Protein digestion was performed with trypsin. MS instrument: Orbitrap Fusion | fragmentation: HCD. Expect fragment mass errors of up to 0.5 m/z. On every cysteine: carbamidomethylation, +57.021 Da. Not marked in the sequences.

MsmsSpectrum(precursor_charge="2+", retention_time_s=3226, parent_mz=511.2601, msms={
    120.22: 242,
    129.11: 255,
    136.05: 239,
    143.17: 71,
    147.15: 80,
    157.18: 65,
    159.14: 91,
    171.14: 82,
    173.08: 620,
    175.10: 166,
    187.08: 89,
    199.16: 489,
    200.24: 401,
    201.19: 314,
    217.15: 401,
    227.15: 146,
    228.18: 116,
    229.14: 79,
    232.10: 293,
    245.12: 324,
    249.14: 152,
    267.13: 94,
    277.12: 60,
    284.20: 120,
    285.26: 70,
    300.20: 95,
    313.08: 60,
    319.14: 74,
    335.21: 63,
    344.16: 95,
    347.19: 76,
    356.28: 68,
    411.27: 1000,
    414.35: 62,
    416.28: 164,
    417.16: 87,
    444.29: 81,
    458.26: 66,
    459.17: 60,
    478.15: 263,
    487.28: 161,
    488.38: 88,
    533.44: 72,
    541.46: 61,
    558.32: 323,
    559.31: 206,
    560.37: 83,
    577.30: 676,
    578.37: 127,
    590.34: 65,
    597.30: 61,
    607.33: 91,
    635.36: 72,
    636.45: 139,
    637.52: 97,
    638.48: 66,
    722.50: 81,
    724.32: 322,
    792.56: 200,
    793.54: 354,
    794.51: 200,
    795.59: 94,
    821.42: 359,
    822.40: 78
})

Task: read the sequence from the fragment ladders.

The precursor, m/z 511.2601 with charge state 2+, has neutral mass 1020.506 Da.

y series, read from the C-terminus, beginning at water plus a proton (19.018):
y1 175.10: +156.08 = R
y2 232.10: +57.00 = G
y3 347.19: +115.09 = D
y4 478.15: +130.96 = M
y5 577.30: +99.15 = V
y6 724.32: +147.02 = F
y7 821.42: +97.10 = P
Remaining mass between the last y ion and MH+: 200.09 = a gap that could be A + E, or L/I + S, or T + V

Putting the steps together: [200.09]PFVMDGR. This is not a full sequence.

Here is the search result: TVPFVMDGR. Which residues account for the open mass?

The gap of 200.09 is TV, calculated 200.116.
Calculated mass 1020.506 Da; observed 1020.506 Da.

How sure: near certain
Labelled peaks:
175.10: y(1)
232.10: y(2)
347.19: y(3)
478.15: y(4)
577.30: y(5)
724.32: y(6)
821.42: y(7)
411.27: y(7)^2
157.18: y(1)-H2O
173.08: a(2)
578.37: y(5) M+1
822.40: y(7) M+1